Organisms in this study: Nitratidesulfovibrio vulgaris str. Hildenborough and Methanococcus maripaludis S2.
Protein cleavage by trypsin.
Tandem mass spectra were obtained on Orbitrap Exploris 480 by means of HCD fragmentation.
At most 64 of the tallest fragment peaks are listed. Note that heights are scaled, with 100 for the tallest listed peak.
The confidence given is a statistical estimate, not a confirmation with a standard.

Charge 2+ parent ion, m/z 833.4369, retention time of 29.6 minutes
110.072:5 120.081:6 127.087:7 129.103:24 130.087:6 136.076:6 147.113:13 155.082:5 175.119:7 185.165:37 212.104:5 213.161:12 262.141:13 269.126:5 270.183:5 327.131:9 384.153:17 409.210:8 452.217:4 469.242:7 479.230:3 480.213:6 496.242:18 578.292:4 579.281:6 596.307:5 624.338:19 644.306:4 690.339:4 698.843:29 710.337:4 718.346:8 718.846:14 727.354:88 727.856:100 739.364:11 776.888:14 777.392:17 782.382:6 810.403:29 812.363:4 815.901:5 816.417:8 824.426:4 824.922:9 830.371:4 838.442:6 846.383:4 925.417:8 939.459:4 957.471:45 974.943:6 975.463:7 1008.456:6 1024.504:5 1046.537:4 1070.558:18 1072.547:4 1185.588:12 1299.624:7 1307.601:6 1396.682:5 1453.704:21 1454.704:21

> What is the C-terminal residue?
That is lysine (K).

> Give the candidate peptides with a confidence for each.
LVGPNDLFADKSFDK
Estimated probability: 99%
Lower-ranked matches: n/a

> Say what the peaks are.
120.081 → imm(F)
127.087 → GP-CO internal
129.103 → y1-H2O+
130.087 → y1-NH3+
147.113 → y1+
155.082 → GP internal
185.165 → a2+
212.104 → PN internal
213.161 → b2+
262.141 → y2+
269.126 → GPN internal
270.183 → b3+
327.131 → PND internal
384.153 → GPND internal
409.210 → y3+
496.242 → y4+
578.292 → b6-H2O+
579.281 → b6-NH3+
596.307 → b6+
624.338 → y5+
698.843 → y12++
718.346 → y13-H2O++
718.846 → y13-NH3++
727.354 → y13++
727.856 → y13++ M+1
739.364 → y6+
776.888 → y14++
777.392 → y14++ M+1
810.403 → y7+
824.426 → precursor-H2O++
824.922 → precursor-NH3++
838.442 → b8-H2O+
939.459 → y8-H2O+
957.471 → y8+
1070.558 → y9+
1185.588 → y10+
1299.624 → y11+
1396.682 → y12+
1453.704 → y13+
1454.704 → y13+ M+1

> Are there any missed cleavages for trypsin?
Missed after K11; count 1.

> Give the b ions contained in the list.
b2, b3 and b6.

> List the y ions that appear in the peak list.
y1, y2, y3, y4, y5, y6, y7, y8, y9, y10, y11, y12, y13 and y14.